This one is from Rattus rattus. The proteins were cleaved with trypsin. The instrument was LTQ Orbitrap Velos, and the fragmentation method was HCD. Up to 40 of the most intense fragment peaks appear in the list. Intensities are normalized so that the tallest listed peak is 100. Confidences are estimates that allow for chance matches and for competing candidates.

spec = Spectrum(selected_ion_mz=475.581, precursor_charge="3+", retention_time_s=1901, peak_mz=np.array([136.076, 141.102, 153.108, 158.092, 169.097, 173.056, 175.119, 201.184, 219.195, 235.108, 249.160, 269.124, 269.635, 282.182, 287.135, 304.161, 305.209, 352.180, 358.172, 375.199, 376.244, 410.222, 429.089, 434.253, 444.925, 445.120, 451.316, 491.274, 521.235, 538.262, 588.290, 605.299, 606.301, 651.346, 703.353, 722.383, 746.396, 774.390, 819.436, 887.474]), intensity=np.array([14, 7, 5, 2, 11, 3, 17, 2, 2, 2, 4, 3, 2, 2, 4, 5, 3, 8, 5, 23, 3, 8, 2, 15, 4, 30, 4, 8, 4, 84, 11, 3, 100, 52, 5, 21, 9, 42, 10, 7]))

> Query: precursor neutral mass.
The neutral mass is 1423.721 Da, from (m/z − 1.00728) × 3.

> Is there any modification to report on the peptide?
Affirmative: an iTRAQ 8-plex tag on the N-terminus.

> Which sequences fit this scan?
(+304.21)-EGDPAIYAER
Chance of being right: 0.99

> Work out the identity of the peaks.
imm(Y): 136.076
internal PA-CO: 141.102
y(1)-NH3+: 158.092
internal PA: 169.097
internal GD: 173.056
y(1)+: 175.119
internal YA: 235.108
y(4)++: 269.635
internal PAI: 282.182
y(2)-NH3+: 287.135
y(2)+: 304.161
cleaved tag: 305.209
y(3)-NH3+: 358.172
y(3)+: 375.199
y(7)++: 410.222
b(1)+: 434.253
b(2)+: 491.274
y(4)-NH3+: 521.235
y(4)+: 538.262
b(3)-H2O+: 588.290
b(3)+: 606.301
y(5)+: 651.346
b(4)+: 703.353
y(6)+: 722.383
a(5)+: 746.396
b(5)+: 774.390
y(7)+: 819.436
b(6)+: 887.474

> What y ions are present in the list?
y1, y2, y3, y4, y5, y6 and y7.

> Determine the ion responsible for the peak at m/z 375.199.
That's y(3)+ at m/z 375.199, in other words the last 3 residues (AER), charge 1+.

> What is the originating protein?
Testin (Tes, Q2LAP6, Rattus norvegicus), residues 243 to 252 (shared; other genes: 1).